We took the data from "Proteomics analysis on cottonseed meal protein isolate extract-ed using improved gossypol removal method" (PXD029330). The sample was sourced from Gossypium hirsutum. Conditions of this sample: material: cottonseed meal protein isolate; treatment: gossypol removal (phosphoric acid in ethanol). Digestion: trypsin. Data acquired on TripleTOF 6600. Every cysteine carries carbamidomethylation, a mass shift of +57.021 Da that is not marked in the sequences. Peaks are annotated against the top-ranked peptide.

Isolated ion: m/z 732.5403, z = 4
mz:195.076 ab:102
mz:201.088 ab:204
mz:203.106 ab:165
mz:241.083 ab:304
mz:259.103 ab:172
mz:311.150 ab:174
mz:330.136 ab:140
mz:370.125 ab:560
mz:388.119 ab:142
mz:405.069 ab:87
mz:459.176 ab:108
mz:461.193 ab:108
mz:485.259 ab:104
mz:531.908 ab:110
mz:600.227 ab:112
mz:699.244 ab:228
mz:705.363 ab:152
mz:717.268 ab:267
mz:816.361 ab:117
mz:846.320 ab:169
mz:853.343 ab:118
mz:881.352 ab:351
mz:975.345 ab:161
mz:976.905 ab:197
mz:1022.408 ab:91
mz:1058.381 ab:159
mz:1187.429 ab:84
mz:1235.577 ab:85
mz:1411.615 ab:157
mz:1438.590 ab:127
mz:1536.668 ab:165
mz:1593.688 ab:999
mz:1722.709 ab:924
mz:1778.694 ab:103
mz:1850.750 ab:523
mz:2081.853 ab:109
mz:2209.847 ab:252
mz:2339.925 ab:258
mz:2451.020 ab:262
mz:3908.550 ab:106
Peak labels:
201.09: int EA
241.08: b2-H2O
370.13: b3-H2O
459.18: b4
531.91: y13+++
699.24: b6-H2O
717.27: b6
853.34: y14-NH3++
975.35: b8
976.91: y16++
1058.38: b9-H2O
1187.43: b10-H2O
1536.67: y12
1593.69: y13
1722.71: y14
2081.85: y17
2339.93: y19
2451.02: y20-H2O
Leading candidate: EEEAEEEETEEGEQEQSHNPFHFH (0.90)
Molecular formula: C122H167N33O52
Monoisotopic mass: 2926.1438 Da
Mass error: -4.0 ppm
Matched intensity: 60%
Cleavages seen: 8 of 23
Precursor neutral mass: 2926.132 Da
Termini: one end was not made by the enzyme
Order not fixed by the main ion series: E1-A4, T9-E10, E13-H24